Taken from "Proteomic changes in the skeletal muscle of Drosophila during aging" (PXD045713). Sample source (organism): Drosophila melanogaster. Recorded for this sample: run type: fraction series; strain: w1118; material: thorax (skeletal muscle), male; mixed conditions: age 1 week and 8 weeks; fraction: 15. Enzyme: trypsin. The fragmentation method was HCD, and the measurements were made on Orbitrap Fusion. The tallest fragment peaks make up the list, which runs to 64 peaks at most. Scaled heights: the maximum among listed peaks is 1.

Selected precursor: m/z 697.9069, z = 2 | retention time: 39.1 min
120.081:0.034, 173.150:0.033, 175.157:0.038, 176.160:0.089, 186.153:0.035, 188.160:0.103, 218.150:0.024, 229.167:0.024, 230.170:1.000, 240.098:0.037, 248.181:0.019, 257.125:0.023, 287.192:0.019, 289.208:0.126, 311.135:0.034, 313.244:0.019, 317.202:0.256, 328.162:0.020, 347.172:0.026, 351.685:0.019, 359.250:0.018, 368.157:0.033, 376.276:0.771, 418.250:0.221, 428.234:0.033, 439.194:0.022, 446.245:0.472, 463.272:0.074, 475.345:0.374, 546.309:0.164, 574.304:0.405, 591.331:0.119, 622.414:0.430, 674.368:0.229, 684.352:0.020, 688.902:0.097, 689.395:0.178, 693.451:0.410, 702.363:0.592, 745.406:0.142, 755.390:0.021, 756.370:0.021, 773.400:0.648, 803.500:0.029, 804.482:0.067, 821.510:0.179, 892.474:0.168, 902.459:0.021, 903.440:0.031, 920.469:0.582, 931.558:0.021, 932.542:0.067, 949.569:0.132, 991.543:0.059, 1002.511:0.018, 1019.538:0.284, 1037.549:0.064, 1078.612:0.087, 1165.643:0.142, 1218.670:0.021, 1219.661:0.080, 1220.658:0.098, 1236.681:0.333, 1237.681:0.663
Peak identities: 376.276 = y1+ | 475.345 = y2+ | 622.414 = y3+ | 693.451 = y4+ | 821.510 = y5+ | 949.569 = y6+ | 1078.612 = y7+ | 317.202 = b1+ | 446.245 = b2+ | 574.304 = b3+ | 702.363 = b4+ | 773.400 = b5+ | 920.469 = b6+ | 1019.538 = b7+ | 359.250 = y1-NH3+ | 804.482 = y5-NH3+ | 932.542 = y6-NH3+ | 428.234 = b2-H2O+ | 684.352 = b4-H2O+ | 755.390 = b5-H2O+ | 756.370 = b5-NH3+ | 902.459 = b6-H2O+ | 903.440 = b6-NH3+ | 1002.511 = b7-NH3+ | 289.208 = a1+ | 418.250 = a2+ | 546.309 = a3+ | 674.368 = a4+ | 745.406 = a5+ | 892.474 = a6+ | 991.543 = a7+ | 688.902 = precursor-H2O++ | 689.395 = precursor-NH3++ | 257.125 = QQ internal | 328.162 = QQA internal | 347.172 = QAF internal | 120.081 = imm(F) | 230.170 = tag ion
Possible sequences:
1) (+229.16)-SEQQAFVK(+229.16), firm, 99%
Mods: a TMT 6/10/11-plex tag on the N-terminus and a TMT 6/10/11-plex tag on K8; Calculated monoisotopic mass: 1393.7971 Da; Explained intensity: 79%; Cleavages seen: 7 of 7; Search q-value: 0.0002; Protein match: 205 kDa microtubule-associated protein (Map205, P23226); Protein's organism: Drosophila melanogaster; Observed mass: 1393.799 Da; Residues the ladder does not order: none